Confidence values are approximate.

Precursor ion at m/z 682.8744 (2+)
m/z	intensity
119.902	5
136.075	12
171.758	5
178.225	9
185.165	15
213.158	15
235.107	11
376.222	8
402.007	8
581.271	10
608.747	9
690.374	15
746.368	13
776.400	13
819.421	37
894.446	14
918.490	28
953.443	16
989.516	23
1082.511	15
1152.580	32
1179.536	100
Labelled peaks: 690.374 y7; 819.421 y8; 918.490 y9; 989.516 y10; 1152.580 y11; 213.158 b2; 376.222 b3; 185.165 a2; 235.107 int YA; 136.075 Imm-Y
Possible peptides:
- LVYAVEASNVATK	strong, 90%
Modified residues: none; Formula: C61H101N15O20; Theoretical neutral mass: 1363.7347 Da; Matched intensity: 47%; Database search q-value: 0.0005; Taxon: Drosophila melanogaster; Order taken from the database: L1-V2, A7-K13

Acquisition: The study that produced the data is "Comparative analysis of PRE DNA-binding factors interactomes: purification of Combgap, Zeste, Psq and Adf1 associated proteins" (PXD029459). The sample is from Drosophila melanogaster. Digested with trypsin. The instrument in this experiment was Orbitrap Fusion Lumos.